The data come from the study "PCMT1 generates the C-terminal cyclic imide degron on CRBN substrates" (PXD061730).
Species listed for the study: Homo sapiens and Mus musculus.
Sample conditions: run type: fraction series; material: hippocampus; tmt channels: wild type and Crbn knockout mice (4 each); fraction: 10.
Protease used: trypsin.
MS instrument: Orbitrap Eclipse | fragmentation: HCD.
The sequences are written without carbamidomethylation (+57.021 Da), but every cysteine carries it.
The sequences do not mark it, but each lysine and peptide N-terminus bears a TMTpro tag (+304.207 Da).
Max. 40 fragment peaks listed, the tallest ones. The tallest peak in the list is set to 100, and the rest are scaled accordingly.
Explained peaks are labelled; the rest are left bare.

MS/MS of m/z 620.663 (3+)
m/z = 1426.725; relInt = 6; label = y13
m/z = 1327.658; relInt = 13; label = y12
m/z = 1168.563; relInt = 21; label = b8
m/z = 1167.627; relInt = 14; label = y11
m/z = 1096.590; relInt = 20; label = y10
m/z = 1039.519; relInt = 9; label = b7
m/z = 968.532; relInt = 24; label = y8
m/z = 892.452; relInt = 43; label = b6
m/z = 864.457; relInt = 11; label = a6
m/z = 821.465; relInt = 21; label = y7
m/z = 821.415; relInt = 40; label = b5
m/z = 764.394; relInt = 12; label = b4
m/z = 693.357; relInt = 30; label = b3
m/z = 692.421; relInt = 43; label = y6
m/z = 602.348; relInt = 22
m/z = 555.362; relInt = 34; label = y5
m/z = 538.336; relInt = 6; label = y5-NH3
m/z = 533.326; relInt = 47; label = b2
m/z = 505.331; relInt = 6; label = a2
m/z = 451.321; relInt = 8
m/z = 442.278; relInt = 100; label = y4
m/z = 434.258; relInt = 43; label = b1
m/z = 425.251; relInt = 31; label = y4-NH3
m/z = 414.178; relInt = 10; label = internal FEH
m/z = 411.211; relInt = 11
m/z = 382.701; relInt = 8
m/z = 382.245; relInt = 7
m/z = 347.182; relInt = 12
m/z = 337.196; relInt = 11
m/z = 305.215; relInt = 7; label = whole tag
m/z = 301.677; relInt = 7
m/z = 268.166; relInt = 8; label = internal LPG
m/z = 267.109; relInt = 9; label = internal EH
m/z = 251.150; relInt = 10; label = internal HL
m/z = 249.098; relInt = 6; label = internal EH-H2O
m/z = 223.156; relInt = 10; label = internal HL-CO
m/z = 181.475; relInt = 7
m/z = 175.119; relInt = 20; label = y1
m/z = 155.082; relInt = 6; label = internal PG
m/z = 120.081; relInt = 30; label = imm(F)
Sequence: EVCAGAFEHLPGLR [99%]
PTMs: only the fixed ones
Calculated monoisotopic mass: 1858.9684 Da
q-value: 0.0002
Source protein: Trophoblast glycoprotein (Tpbg, Q9Z0L0)
Neutral mass: 1858.967 Da
Stretches of unproven order: P11-L13